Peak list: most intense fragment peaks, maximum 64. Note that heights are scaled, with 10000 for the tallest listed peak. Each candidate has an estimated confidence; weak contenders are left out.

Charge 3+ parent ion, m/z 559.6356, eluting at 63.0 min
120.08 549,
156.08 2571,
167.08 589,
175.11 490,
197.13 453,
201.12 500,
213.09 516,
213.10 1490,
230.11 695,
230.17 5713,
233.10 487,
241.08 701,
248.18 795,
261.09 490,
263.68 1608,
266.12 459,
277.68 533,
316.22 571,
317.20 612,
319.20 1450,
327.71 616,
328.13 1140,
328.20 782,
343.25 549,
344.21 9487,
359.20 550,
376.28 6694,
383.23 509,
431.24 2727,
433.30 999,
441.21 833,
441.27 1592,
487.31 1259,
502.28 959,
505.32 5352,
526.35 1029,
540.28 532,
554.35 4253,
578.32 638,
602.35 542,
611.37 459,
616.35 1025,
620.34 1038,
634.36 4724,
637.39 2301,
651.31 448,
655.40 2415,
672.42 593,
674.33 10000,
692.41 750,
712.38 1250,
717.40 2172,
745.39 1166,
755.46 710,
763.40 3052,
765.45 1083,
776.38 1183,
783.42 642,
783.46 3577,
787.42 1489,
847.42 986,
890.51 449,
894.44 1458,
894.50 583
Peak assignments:
y1 +K(tmt)	376.28
y2 +E	505.32
y3 +E	634.36
y4 +E	763.40
y5 +M	894.44
b1 +(tmt)-N	344.21
b2 +P	441.27
b3 +L	554.35
b4 +T	655.40
b5 +Q	783.46
y2-H2O	487.31
y3-H2O	616.35
y4-H2O	745.39
b4-H2O	637.39
b5-H2O	765.45
a1	316.22
a3	526.35
a5	755.46
internal-TQ	230.11
internal-ME-CO	233.10
internal-ME	261.09
cleaved tag	230.17
Match: (tmt)-NPLTQMEEEK(tmt) (0.99)
Formula: C66[13C]8H123N15[15N]2O24S
Monoisotopic mass: 1675.8857 Da
Explained intensity: 56%
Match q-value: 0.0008
Organism: Drosophila melanogaster
Residues the ladder does not order: none

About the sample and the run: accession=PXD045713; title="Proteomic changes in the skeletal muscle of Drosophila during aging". The specimen is from Drosophila melanogaster. Conditions of this sample: run type: fraction series; strain: w1118; material: thorax (skeletal muscle), male; mixed conditions: age 1 week and 8 weeks; fraction: 13. Digest: trypsin. Spectra were recorded on Orbitrap Fusion using HCD fragmentation.